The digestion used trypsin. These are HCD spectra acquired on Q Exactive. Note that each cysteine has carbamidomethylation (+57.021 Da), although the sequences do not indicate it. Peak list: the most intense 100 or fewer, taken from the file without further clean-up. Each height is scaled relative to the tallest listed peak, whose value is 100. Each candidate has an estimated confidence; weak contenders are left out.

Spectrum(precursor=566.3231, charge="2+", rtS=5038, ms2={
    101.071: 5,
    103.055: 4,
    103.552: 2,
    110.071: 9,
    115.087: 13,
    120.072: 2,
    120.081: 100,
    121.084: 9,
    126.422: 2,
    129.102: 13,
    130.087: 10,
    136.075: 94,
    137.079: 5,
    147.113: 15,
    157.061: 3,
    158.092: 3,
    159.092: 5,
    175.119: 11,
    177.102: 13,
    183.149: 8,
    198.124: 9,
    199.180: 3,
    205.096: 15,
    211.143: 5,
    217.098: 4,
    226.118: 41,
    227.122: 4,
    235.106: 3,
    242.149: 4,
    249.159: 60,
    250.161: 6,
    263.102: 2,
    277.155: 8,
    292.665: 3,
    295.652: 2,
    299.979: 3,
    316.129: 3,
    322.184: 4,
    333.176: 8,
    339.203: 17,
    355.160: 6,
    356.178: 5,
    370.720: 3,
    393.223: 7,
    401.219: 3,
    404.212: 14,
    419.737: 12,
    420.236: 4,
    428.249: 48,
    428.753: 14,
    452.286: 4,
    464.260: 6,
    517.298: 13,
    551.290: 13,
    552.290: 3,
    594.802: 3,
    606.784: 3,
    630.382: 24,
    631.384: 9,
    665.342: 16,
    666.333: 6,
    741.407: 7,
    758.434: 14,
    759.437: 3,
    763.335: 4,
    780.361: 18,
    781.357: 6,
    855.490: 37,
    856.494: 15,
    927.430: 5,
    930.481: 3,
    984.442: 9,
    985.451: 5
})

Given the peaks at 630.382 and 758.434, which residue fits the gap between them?
The gap comes to 128.052. The residue that fits is glutamine (Q), residue mass 128.059.

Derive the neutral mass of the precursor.
Evaluating 2 × (m/z − 1.00728) gives 1130.632 Da.

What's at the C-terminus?
Lysine (K).

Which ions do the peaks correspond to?
  101.071 immonium Q
  129.102 y1-H2O
  130.087 y1-NH3
  136.075 immonium Y
  137.079 immonium Y isotope
  147.113 y1
  183.149 int(LP-CO)
  198.124 int(PQ-CO)
  211.143 int(LP)
  226.118 int(PQ)
  227.122 int(PQ) isotope
  242.149 int(QL)
  249.159 a2
  250.161 a2 isotope
  277.155 b2
  333.176 y3
  339.203 int(LPQ)
  370.720 y7-H2O^2+
  404.212 y4
  419.737 y8-NH3^2+
  420.236 y8-NH3^2+ isotope
  428.249 y8^2+
  428.753 y8^2+ isotope
  452.286 int(LPQL)
  517.298 y5
  630.382 y6
  631.384 y6 isotope
  741.407 y7-NH3
  758.434 y7
  759.437 y7 isotope
  855.490 y8
  856.494 y8 isotope

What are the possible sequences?
YLPQLLAGEK
Confidence: 99%
Other contenders: -

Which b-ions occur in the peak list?
b2.

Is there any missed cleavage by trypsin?
It has none.

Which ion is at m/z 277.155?
m/z 277.155 is assigned as b2, that is, the first 2 residues (YL), charge 1+.